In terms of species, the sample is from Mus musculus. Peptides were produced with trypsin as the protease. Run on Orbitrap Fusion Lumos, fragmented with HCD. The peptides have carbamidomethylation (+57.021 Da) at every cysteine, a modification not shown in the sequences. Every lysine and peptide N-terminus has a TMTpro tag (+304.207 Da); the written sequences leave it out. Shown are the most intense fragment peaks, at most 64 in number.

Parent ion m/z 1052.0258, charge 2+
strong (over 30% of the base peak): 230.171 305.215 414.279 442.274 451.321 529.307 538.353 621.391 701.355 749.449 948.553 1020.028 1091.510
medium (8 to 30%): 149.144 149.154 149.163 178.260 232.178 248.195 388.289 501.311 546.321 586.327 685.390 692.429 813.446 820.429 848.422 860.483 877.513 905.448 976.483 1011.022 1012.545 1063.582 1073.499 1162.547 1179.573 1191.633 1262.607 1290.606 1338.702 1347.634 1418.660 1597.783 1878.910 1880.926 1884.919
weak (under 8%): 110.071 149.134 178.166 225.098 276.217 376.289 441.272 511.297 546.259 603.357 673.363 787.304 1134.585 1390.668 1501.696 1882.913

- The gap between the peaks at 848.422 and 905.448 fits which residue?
  The gap amounts to 57.026; the matching residue is glycine (G) at residue mass 57.021.

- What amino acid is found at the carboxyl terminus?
  It is lysine (K).

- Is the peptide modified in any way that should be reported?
  Yes. To report: oxidation on M13.

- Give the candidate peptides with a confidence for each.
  {"HSGDFGADAQGAM(ox)SK": 0.99}

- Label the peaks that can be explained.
  451.321: y1, 538.353: y2, 685.390: y3, 813.446: y5, 1012.545: y7, 442.274: b1, 529.307: b2, 586.327: b3, 701.355: b4, 848.422: b5, 905.448: b6, 976.483: b7, 1091.510: b8, 546.259: b8++, 1162.547: b9, 1290.606: b10, 1347.634: b11, 1418.660: b12, 621.391: y3-CH4SO, 692.429: y4-CH4SO, 749.449: y5-CH4SO, 877.513: y6-CH4SO, 1191.633: y10-CH4SO, 1338.702: y11-CH4SO, 1597.783: y14-CH4SO, 511.297: b2-H2O, 1073.499: b8-H2O, 1501.696: b13-CH4SO, 414.279: a1, 501.311: a2, 673.363: a4, 820.429: a5, 1262.607: a10, 1390.668: a12, 1020.028: precursor-CH4SO++, 110.071: imm H, 305.215: whole tag